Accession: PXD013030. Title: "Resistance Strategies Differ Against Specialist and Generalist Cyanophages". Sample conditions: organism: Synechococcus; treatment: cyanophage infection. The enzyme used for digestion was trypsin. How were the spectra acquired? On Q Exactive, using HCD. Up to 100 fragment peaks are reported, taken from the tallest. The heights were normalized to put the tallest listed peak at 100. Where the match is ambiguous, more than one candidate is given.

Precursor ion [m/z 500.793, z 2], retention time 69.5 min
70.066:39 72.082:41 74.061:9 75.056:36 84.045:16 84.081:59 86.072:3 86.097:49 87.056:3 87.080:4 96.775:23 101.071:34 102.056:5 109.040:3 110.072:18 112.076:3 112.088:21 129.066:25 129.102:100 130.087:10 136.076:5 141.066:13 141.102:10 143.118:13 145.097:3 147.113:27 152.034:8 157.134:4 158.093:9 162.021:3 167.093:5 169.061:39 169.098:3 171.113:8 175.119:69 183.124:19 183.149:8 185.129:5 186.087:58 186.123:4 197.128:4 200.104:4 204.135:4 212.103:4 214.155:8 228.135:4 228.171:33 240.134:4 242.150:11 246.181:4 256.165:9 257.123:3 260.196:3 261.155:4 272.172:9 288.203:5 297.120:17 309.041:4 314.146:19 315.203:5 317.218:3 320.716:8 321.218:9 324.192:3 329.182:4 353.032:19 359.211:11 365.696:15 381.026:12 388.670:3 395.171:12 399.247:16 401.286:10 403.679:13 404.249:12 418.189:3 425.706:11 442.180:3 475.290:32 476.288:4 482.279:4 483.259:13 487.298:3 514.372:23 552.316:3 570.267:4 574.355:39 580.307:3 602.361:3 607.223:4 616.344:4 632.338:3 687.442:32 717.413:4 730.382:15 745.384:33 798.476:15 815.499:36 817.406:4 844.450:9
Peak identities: 147.113 y1, 246.181 y2, 317.218 y3, 404.249 y4, 475.290 y5, 574.355 y6, 687.442 y7, 815.499 y8, 186.087 b2, 314.146 b3, 129.102 y1-18, 130.087 y1-17, 228.171 y2-18, 798.476 y8-17, 399.247 y8-18^2, 169.061 b2-17, 297.120 b3-17, 580.307 b6-17, 158.093 a2, 329.182 internal VASA, 72.082 Imm-V, 84.045 Imm-Q-17, 84.081 Imm-K-17, 86.097 Imm-L/I, 101.071 Imm-Q
Match: GQQLVASAVK
P(correct): 0.99
Not ruled out: nothing close
Cleavages seen: 8 of 9 | Neutral mass: 999.571 Da